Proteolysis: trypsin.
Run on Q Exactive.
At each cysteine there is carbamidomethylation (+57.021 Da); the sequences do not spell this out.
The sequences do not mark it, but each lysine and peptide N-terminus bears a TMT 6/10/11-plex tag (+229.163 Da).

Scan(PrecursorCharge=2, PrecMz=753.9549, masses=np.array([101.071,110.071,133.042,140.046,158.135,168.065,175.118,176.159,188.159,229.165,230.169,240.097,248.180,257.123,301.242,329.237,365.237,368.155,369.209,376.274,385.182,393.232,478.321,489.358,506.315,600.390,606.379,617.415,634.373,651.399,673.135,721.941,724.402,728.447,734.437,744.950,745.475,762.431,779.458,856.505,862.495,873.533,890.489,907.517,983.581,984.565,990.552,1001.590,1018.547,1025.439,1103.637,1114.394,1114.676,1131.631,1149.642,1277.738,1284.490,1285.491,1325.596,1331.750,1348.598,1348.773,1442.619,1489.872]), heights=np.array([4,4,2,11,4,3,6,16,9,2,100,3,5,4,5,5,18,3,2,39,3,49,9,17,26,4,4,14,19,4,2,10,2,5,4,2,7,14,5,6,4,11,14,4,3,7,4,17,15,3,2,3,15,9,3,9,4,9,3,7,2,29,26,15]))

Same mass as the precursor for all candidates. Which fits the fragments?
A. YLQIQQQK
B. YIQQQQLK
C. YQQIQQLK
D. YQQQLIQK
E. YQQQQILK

B: YIQQQQLK. Matched fragment ions of the b and y series: 8 for A, 14 for B, 10 for C, 6 for D and 6 for E.

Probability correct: 0.90
Runners-up: YLQQQQIK (confidence 0.10)
Explained peaks (top candidate):
- whole tag, 230.169
- b1, 393.232
- y1, 376.274
- b2, 506.315
- b3, 634.373
- a1, 365.237
- y2, 489.358
- y6, 1001.590
- b6, 1018.547
- y7, 1114.676
- b5, 890.489
- y3, 617.415
- b4, 762.431
- y5, 873.533
- a2, 478.321
- b7, 1131.631
- y6-NH3, 984.565
- y4, 745.475
- y5-NH3, 856.505
- y4-NH3, 728.447
- a4, 734.437
- int QQ, 257.123
- a3, 606.379
- y3-NH3, 600.390
- a5, 862.495
- a6, 990.552
- imm Q, 101.071
- int QQQ, 385.182
- a7, 1103.637
- precursor-H2O++, 744.950